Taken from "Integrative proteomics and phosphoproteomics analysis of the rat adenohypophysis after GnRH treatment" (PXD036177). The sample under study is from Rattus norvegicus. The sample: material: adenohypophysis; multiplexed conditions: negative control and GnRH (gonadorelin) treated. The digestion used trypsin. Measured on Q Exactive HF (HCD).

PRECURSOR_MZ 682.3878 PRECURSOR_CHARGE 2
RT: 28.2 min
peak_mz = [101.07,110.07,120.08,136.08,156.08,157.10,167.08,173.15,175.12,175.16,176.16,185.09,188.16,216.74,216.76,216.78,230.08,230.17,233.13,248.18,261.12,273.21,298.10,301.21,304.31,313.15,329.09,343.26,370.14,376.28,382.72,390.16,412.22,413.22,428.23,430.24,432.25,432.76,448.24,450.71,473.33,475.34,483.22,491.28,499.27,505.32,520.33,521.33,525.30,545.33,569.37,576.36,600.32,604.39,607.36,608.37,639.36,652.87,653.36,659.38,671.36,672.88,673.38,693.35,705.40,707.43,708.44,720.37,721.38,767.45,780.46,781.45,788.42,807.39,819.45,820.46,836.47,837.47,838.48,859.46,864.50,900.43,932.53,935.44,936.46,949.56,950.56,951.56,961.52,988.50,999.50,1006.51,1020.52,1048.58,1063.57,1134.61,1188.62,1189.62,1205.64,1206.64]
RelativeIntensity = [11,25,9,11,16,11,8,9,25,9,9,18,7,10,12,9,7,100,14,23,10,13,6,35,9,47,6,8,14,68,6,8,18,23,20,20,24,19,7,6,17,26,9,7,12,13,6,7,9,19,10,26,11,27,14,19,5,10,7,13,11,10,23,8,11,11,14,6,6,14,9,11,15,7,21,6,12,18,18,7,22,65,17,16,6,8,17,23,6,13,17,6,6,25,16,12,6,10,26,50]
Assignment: [TMT6plex]-AMLNEAEK[TMT6plex]
Confidence: near certain, 99%
Could also be: n/a
Molecular formula: C53[13C]8H104N12[15N]2O18S; Theoretical neutral mass: 1362.7583 Da; Mass error: +2.0 ppm; Share of listed intensity explained: 27%; Neutral mass: 1362.761 Da; Order not shown by the fragments: none
Identified fragments: cleaved tag at 230.17, a_1 at 273.21, b_1 at 301.21, y_1 at 376.28, b_2 at 432.25, y_2 at 505.32, b_3 at 545.33, y_3 at 576.36, b_4 at 659.38, parent-H2O++ at 673.38, y_4 at 705.40, b_5 at 788.42, y_5 at 819.45, b_6 at 859.46, y_6 at 932.53, b_7 at 988.50, y_7 at 1063.57